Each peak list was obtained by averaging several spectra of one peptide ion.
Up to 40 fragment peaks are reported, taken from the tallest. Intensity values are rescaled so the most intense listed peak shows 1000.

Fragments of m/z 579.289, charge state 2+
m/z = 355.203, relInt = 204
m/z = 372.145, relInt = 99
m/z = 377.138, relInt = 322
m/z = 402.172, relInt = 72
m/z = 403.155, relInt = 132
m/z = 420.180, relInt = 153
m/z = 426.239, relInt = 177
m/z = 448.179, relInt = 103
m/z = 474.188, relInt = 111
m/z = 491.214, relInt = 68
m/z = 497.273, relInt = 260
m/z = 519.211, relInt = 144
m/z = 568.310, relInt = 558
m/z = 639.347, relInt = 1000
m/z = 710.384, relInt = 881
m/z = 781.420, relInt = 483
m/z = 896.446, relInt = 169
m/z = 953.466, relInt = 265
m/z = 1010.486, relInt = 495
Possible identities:
1. FGGDAAAAAAHAK, probability 99%
Mods: none
Monoisotopic mass: 1156.5625 Da
Share of listed intensity explained: 93%
Stretches of unproven order: H11-K13
Matched peaks: 639.347 [y7]; 710.384 [y8]; 568.310 [y6]; 1010.486 [y12]; 781.420 [y9]; 377.138 [b4]; 953.466 [y11]; 497.273 [y5]; 355.203 [y3]; 426.239 [y4]; 896.446 [y10]; 420.180 [a5]; 519.211 [b6]; 448.179 [b5]; 491.214 [a6]

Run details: Sample species: Zea mays. Precursor fragmentation: CID.